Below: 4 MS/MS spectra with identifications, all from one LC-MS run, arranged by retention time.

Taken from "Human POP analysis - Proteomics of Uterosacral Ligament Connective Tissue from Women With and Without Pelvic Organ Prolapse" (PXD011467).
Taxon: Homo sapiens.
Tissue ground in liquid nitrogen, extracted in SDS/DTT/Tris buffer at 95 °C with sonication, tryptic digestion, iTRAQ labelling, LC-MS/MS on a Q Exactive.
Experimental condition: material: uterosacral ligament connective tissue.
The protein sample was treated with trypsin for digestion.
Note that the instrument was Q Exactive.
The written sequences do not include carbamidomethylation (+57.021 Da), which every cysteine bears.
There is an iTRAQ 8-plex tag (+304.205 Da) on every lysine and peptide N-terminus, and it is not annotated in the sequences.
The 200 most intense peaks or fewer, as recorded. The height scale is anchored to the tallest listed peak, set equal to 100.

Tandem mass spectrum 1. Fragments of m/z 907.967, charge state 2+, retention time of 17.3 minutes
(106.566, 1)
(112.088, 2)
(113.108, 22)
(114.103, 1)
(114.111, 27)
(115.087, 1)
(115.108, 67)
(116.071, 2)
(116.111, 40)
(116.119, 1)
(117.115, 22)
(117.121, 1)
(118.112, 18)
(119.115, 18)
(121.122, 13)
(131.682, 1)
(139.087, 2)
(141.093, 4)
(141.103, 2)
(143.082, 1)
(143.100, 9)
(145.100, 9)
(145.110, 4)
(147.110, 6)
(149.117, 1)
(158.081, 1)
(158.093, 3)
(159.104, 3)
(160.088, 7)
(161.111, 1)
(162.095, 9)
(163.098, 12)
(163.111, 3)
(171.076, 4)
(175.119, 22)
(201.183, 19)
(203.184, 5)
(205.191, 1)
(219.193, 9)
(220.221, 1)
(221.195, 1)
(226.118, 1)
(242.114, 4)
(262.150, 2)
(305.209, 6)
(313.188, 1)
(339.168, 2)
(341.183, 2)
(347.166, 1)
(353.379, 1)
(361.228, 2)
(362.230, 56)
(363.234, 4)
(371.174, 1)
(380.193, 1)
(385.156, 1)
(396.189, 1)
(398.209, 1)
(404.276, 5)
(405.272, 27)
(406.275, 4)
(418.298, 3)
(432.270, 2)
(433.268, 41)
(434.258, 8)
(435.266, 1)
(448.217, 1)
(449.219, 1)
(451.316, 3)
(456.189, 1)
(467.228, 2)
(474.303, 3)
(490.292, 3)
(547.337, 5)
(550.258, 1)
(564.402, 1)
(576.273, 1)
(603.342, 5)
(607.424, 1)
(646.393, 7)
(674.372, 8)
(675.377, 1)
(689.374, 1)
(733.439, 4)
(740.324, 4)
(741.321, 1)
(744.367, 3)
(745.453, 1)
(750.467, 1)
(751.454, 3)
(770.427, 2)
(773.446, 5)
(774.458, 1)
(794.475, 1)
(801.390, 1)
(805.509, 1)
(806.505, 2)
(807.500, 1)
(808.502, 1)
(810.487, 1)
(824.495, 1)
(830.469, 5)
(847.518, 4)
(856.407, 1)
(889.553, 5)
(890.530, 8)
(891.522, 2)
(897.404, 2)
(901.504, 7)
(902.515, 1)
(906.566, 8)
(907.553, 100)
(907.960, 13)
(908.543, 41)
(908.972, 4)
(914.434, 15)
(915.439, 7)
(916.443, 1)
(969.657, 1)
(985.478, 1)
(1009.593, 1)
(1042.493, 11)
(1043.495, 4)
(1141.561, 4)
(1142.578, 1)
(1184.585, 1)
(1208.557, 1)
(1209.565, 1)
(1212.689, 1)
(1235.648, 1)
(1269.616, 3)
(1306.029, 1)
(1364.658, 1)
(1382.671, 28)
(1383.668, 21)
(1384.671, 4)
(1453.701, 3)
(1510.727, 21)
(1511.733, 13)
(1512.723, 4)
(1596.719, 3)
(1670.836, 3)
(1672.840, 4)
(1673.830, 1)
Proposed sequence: GAP(+15.99)GAVGAP(+15.99)GPAGATGDR (confidence 0.90)
Explained intensity: 55%
Annotated peaks: 112.088 immonium R-NH3, 113.108 reporter, 114.103 reporter, 114.111 reporter, 115.108 reporter, 116.111 reporter, 116.119 reporter, 117.115 reporter, 117.121 reporter, 118.112 reporter, 119.115 reporter, 121.122 reporter, 143.082 internal P(+15.99)G-CO, 158.093 y1-NH3+, 171.076 internal P(+15.99)G, 175.119 y1+, 226.118 internal GPA, 242.114 internal AP(+15.99)G, 339.168 internal AP(+15.99)GP, 341.183 internal P(+15.99)GAV, 347.166 y3+, 362.230 b1+, 363.234 b1+ isotope, 396.189 internal P(+15.99)GPAG, 405.272 a2+, 406.275 a2+ isotope, 433.268 b2+, 448.217 y4+, 467.228 internal P(+15.99)GPAGA, 576.273 y6+, 603.342 b4+, 674.372 b5+, 675.377 b5+ isotope, 744.367 y8+, 745.453 a6+, 773.446 b6+, 801.390 y9+, 830.469 b7+, 897.404 y10-NH3+, 901.504 b8+, 902.515 b8+ isotope, 914.434 y10+, 915.439 y10+ isotope, 916.443 y10+ 2nd isotope, 985.478 y11+, 1042.493 y12+, 1043.495 y12+ isotope, 1141.561 y13+, 1269.616 y15+, 1364.658 y16-H2O+, 1382.671 y16+, 1383.668 y16+ isotope, 1384.671 y16+ 2nd isotope, 1453.701 y17+

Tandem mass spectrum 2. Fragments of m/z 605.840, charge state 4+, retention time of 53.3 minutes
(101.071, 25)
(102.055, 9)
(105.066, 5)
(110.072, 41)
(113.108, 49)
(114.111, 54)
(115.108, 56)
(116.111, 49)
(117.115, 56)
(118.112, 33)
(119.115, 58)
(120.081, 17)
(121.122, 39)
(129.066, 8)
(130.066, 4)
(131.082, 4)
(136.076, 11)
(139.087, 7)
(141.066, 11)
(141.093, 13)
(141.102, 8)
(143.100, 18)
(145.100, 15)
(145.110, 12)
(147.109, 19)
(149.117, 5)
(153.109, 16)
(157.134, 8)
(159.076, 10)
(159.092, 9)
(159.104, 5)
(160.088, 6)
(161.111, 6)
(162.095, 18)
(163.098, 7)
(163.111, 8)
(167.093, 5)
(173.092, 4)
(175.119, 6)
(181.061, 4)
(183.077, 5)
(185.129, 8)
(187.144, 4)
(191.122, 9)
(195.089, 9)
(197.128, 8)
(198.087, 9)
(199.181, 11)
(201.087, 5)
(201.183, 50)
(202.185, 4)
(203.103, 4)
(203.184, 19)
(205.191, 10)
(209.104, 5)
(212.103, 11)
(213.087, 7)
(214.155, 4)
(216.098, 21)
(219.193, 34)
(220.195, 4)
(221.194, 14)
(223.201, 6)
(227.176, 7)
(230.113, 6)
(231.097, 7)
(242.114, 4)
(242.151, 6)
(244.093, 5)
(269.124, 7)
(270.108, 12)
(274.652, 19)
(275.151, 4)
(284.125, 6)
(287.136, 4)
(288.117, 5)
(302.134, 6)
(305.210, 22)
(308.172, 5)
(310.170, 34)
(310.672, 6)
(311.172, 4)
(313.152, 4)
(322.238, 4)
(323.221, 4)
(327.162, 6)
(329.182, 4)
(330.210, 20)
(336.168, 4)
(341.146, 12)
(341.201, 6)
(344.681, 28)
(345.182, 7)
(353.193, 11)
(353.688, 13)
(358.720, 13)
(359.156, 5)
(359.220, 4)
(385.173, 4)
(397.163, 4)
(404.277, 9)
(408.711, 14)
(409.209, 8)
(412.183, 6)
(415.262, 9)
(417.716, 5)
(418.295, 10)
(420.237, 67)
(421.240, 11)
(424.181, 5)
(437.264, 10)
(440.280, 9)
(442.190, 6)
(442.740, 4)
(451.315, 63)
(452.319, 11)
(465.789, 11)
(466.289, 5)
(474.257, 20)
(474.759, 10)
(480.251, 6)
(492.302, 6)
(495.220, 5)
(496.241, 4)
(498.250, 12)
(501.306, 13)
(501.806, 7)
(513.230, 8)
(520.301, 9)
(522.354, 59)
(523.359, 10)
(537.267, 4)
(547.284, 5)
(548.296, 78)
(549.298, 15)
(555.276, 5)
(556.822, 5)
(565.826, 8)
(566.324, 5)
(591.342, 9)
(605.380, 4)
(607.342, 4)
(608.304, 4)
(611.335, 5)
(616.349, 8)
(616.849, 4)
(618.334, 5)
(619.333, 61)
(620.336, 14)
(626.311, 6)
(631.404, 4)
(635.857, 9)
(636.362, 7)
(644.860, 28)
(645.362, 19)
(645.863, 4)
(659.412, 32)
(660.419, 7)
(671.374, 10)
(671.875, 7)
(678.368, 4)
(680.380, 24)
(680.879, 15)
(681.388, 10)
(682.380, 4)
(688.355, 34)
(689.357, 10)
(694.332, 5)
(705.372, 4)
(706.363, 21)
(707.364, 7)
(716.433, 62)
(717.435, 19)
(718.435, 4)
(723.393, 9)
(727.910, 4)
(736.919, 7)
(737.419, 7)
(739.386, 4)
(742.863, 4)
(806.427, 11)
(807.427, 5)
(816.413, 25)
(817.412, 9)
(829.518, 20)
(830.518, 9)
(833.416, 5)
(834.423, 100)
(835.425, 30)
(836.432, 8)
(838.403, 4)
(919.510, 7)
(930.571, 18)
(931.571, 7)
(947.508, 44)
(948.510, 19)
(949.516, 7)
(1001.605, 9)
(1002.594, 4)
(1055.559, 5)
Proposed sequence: DQASQLLAGTEATLGHAK as its M+1 isotope (confidence 0.99)
Explained intensity: 70%
Annotated peaks: 101.071 immonium Q, 102.055 immonium E, 110.072 immonium H, 113.108 reporter, 114.111 reporter, 115.108 reporter, 116.111 reporter, 117.115 reporter, 118.112 reporter, 119.115 reporter, 121.122 reporter, 129.066 internal AG, 131.082 internal AS-CO, 141.066 internal AS-H2O, 157.134 internal LA-CO, 159.076 internal AS, 167.093 internal GH-CO, 173.092 internal AT, 183.077 internal EA-H2O, 185.129 internal LA, 195.089 internal GH, 198.087 internal SQ-H2O, 199.181 internal LL-CO, 201.087 internal EA, 203.103 internal TE-CO, 209.104 internal HA, 212.103 internal AGT-H2O, 213.087 internal TE-H2O, 214.155 internal QL-CO, 216.098 internal SQ, 227.176 internal LL, 230.113 internal AGT, 231.097 internal TE, 242.151 internal QL, 269.124 internal QAS-H2O, 270.108 internal GTE-H2O, 284.125 internal TEA-H2O, 287.136 internal QAS, 288.117 internal GTE, 302.134 internal TEA, 305.210 tag ion, 308.172 internal LGH, 311.172 internal SQL-H2O, 329.182 internal SQL, 330.210 y3++, 358.720 y4++, 359.156 internal AGTE, 359.220 y4++ isotope, 415.262 y5++, 420.237 b1+, 421.240 b1+ isotope, 451.315 y1+, 452.319 y1+ isotope, 465.789 y6++, 466.289 y6++ isotope, 492.302 y7-H2O++, 501.306 y7++, 501.806 y7++ isotope, 520.301 a2+, 522.354 y2+, 523.359 y2+ isotope, 548.296 b2+, 549.298 b2+ isotope, 556.822 y8-H2O++, 565.826 y8++, 566.324 y8++ isotope, 591.342 a3+, 616.349 y9++, 616.849 y9++ isotope, 619.333 b3+, 620.336 b3+ isotope, 635.857 y10-H2O++, 636.362 y10-H2O++ isotope, 644.860 y10++, 645.362 y10++ isotope, 645.863 y10++ 2nd isotope, 659.412 y3+, 660.419 y3+ isotope, 671.374 y11-H2O++, 671.875 y11-H2O++ isotope, 678.368 a4+, 680.380 y11++, 680.879 y11++ isotope, 688.355 b4-H2O+, 689.357 b4-H2O+ isotope, 706.363 b4+, 707.364 b4+ isotope, 716.433 y4+, 717.435 y4+ isotope, 718.435 y4+ 2nd isotope, 727.910 y12-H2O++, 736.919 y12++, 737.419 y12++ isotope, 806.427 a5+, 807.427 a5+ isotope, 816.413 b5-H2O+, 817.412 b5-H2O+ isotope, 829.518 y5+, 830.518 y5+ isotope, 834.423 b5+, 835.425 b5+ isotope, 836.432 b5+ 2nd isotope, 919.510 a6+, 930.571 y6+, 931.571 y6+ isotope, 947.508 b6+, 948.510 b6+ isotope, 949.516 b6+ 2nd isotope, 1001.605 y7+

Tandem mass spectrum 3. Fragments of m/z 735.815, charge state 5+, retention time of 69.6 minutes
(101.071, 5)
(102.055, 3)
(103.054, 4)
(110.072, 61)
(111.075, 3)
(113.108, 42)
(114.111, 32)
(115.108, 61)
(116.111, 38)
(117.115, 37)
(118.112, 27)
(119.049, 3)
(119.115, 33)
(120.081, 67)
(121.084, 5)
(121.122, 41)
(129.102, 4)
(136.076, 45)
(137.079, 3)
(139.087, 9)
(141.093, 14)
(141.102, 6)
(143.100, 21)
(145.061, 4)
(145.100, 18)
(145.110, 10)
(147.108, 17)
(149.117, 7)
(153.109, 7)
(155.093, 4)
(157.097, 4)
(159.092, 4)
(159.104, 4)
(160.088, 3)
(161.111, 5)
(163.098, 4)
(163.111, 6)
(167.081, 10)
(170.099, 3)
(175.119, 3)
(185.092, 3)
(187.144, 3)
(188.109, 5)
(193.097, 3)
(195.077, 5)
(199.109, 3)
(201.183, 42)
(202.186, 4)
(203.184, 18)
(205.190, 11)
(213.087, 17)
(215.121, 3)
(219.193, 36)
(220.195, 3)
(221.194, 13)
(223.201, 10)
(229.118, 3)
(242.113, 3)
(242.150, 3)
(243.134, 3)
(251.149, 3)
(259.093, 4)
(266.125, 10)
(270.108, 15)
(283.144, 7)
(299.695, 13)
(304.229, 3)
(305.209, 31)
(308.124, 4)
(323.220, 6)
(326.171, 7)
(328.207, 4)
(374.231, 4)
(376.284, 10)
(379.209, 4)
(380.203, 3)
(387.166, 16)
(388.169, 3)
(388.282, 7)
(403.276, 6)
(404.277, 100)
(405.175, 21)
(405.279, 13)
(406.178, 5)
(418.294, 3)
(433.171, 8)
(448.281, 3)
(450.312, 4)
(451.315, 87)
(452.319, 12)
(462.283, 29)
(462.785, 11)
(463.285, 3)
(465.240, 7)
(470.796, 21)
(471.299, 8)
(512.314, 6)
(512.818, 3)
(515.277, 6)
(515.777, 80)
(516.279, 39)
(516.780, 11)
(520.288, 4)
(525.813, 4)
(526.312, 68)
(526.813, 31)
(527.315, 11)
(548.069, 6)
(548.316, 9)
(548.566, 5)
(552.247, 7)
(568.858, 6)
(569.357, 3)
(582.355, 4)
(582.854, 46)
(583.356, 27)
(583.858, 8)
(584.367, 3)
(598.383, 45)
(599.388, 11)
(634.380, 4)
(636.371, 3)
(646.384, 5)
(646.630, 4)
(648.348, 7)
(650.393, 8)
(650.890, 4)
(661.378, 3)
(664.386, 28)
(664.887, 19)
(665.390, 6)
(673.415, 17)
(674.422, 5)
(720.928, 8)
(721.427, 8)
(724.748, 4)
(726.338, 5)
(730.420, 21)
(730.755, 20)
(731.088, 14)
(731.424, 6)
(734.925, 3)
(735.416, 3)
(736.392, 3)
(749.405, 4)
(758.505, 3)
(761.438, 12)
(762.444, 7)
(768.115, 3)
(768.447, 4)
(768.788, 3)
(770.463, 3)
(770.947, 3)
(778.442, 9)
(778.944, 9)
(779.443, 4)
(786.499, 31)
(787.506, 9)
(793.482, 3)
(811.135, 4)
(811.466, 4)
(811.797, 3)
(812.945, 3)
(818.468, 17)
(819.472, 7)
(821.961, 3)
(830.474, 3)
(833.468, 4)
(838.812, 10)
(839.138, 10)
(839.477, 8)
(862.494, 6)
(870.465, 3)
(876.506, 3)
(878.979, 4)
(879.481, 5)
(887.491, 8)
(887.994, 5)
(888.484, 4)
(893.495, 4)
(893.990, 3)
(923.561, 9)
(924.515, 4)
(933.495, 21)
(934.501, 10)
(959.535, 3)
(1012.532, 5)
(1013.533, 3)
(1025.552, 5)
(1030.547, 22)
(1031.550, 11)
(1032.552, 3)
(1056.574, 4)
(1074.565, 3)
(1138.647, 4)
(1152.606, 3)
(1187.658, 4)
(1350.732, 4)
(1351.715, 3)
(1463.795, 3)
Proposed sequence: VPTAIHQLYLDSNKIETIPN(+0.98)GYFK (confidence 0.90)
Explained intensity: 67%
Annotated peaks: 101.071 immonium Q, 102.055 immonium E, 110.072 immonium H, 111.075 immonium H isotope, 113.108 reporter, 114.111 reporter, 115.108 reporter, 116.111 reporter, 117.115 reporter, 118.112 reporter, 119.115 reporter, 121.122 reporter, 136.076 immonium Y, 137.079 immonium Y isotope, 185.092 internal PN(+0.98)-CO, 199.109 internal PT, 213.087 internal PN(+0.98), 229.118 internal LD, 242.150 internal QL, 243.134 internal IE, 251.149 internal IH, 266.125 internal HQ, 270.108 internal PN(+0.98)G, 299.695 y2++, 305.209 tag ion, 326.171 internal IPN(+0.98), 376.284 a1+, 379.209 internal IHQ, 404.277 b1+, 405.279 b1+ isotope, 433.171 internal PN(+0.98)GY, 451.315 y1+, 452.319 y1+ isotope, 462.283 b6++, 462.785 b6++ isotope, 463.285 b6++ 2nd isotope, 515.777 y6++, 516.279 y6++ isotope, 516.780 y6++ 2nd isotope, 520.288 internal PTAIH, 526.312 b7++, 526.813 b7++ isotope, 527.315 b7++ 2nd isotope, 582.854 b8++, 583.356 b8++ isotope, 583.858 b8++ 2nd isotope, 598.383 y2+, 599.388 y2+ isotope, 634.380 internal SNK, 648.348 internal PTAIHQ, 664.386 b9++, 664.887 b9++ isotope, 665.390 b9++ 2nd isotope, 673.415 b4+, 674.422 b4+ isotope, 720.928 b10++, 721.427 b10++ isotope, 730.420 b14+++, 730.755 b14+++ isotope, 731.088 b14+++ 2nd isotope, 731.424 b14+++ 3rd isotope, 749.405 internal DSNK, 758.505 a5+, 761.438 y3+, 762.444 y3+ isotope, 768.115 b15+++, 768.447 b15+++ isotope, 768.788 b15+++ 2nd isotope, 778.442 b11++, 778.944 b11++ isotope, 779.443 b11++ 2nd isotope, 786.499 b5+, 787.506 b5+ isotope, 811.135 b16+++, 811.466 b16+++ isotope, 811.797 b16+++ 2nd isotope, 812.945 b12-H2O++, 818.468 y4+, 819.472 y4+ isotope, 821.961 b12++, 870.465 b13-NH3++, 878.979 b13++, 879.481 b13++ isotope, 923.561 b6+, 933.495 y5+, 934.501 y5+ isotope, 1030.547 y6+, 1031.550 y6+ isotope, 1032.552 y6+ 2nd isotope

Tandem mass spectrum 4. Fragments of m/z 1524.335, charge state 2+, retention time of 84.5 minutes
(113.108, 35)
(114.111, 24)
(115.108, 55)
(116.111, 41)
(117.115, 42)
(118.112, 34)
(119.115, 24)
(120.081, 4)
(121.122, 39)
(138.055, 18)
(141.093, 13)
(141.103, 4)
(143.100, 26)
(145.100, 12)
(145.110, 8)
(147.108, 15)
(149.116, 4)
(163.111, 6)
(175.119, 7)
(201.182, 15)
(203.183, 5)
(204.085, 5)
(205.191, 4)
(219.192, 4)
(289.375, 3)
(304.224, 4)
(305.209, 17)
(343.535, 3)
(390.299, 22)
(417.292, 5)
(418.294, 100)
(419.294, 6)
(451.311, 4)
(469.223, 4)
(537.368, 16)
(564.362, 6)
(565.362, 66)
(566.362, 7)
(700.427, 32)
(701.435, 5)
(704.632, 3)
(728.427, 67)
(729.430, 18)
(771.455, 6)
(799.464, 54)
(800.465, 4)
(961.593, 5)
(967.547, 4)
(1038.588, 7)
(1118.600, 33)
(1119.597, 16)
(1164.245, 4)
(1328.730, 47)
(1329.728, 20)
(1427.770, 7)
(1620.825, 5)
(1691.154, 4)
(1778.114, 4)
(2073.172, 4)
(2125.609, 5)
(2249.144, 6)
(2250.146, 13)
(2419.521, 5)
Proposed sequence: LFYAPAAGGPEELVPIPGNTNYAILR (confidence 0.90)
Explained intensity: 79%
Annotated peaks: 113.108 reporter, 114.111 reporter, 115.108 reporter, 116.111 reporter, 117.115 reporter, 118.112 reporter, 119.115 reporter, 121.122 reporter, 175.119 y1+, 390.299 a1+, 418.294 b1+, 419.294 b1+ isotope, 537.368 a2+, 565.362 b2+, 566.362 b2+ isotope, 700.427 a3+, 701.435 a3+ isotope, 728.427 b3+, 729.430 b3+ isotope, 799.464 b4+, 800.465 b4+ isotope, 967.547 b6+, 1038.588 b7+, 1118.600 y10+, 1119.597 y10+ isotope, 1328.730 y12+, 1329.728 y12+ isotope, 1427.770 y13+, 1620.825 b13+, 2249.144 y22+, 2250.146 y22+ isotope